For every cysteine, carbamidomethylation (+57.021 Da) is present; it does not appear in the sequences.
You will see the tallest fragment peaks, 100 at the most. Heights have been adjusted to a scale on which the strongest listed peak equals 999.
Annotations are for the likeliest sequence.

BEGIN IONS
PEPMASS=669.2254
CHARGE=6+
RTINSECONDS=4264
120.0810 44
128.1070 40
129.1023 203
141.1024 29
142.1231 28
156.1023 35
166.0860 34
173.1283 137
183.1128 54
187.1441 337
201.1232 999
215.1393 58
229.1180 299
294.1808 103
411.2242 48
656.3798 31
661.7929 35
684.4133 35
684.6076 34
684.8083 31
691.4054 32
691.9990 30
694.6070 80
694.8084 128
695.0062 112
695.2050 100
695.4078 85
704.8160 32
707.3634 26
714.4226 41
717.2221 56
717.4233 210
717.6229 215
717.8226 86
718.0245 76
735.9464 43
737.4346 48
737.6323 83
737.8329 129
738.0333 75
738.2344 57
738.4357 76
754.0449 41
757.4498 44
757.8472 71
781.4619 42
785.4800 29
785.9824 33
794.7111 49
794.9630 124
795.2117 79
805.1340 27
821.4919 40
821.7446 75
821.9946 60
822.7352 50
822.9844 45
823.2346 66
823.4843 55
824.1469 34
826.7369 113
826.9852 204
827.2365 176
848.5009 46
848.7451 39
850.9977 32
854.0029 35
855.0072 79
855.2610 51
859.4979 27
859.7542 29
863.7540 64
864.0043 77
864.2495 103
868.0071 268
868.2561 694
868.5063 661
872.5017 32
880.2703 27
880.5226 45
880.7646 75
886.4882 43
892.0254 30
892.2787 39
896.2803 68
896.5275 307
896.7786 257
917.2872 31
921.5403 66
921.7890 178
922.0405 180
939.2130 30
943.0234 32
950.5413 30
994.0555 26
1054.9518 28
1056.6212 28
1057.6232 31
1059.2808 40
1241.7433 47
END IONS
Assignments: 166.0860 y1, 294.1808 y2, 656.3798 y5, 1056.6212 y9, 1241.7433 y11, 735.9464 y13^2, 785.4800 y14^2, 229.1180 b2, 994.0555 b17^2, 411.2242 b4-H2O, 201.1232 a2, 120.0810 imm. F, 785.9824 y14^2 isotope, 1057.6232 y9 isotope
Best match: DIVTIGECRPLSKTIRFNVLKVTKGKGSKKSFKKF [fairly high, 90%]
Modifications: only the fixed ones | Calculated monoisotopic mass: 4009.3027 Da | Precursor error: +1.5 ppm | Explained intensity: 18% | Backbone bonds with an ion: 9 of 34 | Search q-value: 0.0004 | Protein: Small ribosomal subunit protein uS17 (LOC113499276, A0A7E5W4F0) | Residues: 122-156 | Protein's organism: Trichoplusia ni | Precursor neutral mass: 4009.309 Da

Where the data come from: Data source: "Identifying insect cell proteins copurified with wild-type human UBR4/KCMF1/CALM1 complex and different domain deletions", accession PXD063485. This one is from Trichoplusia ni. The sample: strain: High Five cells; material: purified recombinant human UBR4/KCMF1/CALM1 complex with copurified insect proteins; extract: HisTrap affinity and size-exclusion purification. The proteins underwent Asp-N digestion. Instrument: Orbitrap Exploris 480 (fragmentation by HCD).